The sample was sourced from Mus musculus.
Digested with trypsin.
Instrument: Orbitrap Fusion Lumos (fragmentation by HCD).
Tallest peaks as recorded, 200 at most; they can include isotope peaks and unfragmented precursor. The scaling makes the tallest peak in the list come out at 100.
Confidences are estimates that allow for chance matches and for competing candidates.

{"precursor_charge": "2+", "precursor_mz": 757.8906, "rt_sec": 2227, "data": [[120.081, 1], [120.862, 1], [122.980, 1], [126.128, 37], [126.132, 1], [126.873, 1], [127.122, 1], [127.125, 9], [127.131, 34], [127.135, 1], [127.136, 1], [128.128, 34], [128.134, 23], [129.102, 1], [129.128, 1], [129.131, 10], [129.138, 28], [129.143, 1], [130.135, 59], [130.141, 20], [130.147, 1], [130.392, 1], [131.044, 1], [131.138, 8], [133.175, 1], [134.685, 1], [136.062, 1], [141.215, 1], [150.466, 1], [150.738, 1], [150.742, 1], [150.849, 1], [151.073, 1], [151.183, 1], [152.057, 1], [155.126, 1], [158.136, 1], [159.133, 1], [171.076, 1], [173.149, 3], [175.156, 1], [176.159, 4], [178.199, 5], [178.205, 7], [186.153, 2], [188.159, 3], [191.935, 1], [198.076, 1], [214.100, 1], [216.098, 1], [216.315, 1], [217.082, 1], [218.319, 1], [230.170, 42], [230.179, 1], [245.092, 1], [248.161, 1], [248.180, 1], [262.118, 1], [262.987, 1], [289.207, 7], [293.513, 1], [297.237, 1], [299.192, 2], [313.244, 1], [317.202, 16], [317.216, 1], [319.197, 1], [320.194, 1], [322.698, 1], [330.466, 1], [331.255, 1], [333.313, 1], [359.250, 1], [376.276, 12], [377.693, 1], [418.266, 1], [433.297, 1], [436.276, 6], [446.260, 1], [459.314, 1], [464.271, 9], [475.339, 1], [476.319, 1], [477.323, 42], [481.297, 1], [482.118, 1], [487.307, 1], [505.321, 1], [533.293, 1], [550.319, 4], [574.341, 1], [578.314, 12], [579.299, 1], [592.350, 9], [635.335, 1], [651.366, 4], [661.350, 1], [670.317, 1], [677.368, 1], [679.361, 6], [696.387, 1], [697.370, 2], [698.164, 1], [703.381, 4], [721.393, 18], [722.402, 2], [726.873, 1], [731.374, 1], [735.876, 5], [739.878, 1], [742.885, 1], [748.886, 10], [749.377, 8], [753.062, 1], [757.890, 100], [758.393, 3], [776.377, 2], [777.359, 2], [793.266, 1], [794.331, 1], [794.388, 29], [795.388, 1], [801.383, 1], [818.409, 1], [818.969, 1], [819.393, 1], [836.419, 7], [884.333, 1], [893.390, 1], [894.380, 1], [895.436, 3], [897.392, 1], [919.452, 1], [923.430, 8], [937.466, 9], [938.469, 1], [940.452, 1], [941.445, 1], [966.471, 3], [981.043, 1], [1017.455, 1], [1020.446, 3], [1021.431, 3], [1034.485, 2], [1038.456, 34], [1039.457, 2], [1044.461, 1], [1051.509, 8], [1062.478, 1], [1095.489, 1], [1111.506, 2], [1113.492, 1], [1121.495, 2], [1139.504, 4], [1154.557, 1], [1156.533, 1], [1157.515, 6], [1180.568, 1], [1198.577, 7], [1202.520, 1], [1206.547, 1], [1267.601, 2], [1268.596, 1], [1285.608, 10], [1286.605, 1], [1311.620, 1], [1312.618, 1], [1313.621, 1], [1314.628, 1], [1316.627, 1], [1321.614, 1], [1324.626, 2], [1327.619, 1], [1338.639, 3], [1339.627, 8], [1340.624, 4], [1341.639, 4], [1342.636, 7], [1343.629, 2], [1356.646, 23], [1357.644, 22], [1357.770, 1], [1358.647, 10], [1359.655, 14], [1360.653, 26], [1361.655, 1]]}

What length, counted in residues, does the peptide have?
Its length is 9 residues.

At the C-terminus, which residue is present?
It is lysine (K).

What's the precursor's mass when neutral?
In daltons, 1513.767, from (m/z − 1.00728) × 2.

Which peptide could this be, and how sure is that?
(+229.16)-SFNTDEDTK(+229.16)
Est. probability: 99%

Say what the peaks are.
immonium F 120.081, tag reporter 126.128, tag reporter 126.132, tag reporter 127.122, tag reporter 127.125, tag reporter 127.131, tag reporter 127.135, tag reporter 127.136, tag reporter 128.128, tag reporter 128.134, tag reporter 129.128, tag reporter 129.131, tag reporter 129.138, tag reporter 129.143, tag reporter 130.135, tag reporter 130.141, tag reporter 130.147, tag reporter 131.138, internal-NT 216.098, internal-TD 217.082, intact tag 230.170, internal-FN 262.118, a1 289.207, b1 317.202, y1-NH3 359.250, y1 376.276, a2 436.276, b2-H2O 446.260, y2-H2O 459.314, b2 464.271, y2 477.323, a3 550.319, y3-H2O 574.341, b3 578.314, y3 592.350, a4 651.366, b4-H2O 661.350, b4 679.361, y4-H2O 703.381, y4 721.393, y4 iso1 722.402, prec-H2O++ 748.886, prec-NH3++ 749.377, prec++ 757.890, prec++ iso1 758.393, b5-H2O 776.377, b5-NH3 777.359, b5 794.388, b5 iso1 795.388, y5-H2O 818.409, y5-NH3 819.393, y5 836.419, a6 895.436, y6-H2O 919.452, b6 923.430, y6 937.466, y6 iso1 938.469, b7-H2O 1020.446, b7-NH3 1021.431, y7-NH3 1034.485, b7 1038.456, b7 iso1 1039.457, y7 1051.509, a8 1111.506, b8-H2O 1121.495, b8 1139.504, y8-H2O 1180.568, y8 1198.577

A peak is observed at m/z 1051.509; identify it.
You are looking at y7 at m/z 1051.509, which corresponds to the last 7 residues (NTDEDTK), charge 1+.

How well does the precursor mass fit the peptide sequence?
The calculated value is m/z 757.8906, and the resulting error is 0.0 ppm.

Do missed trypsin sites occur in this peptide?
No.

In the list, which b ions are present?
b1, b2, b3, b4, b5, b6, b7 and b8.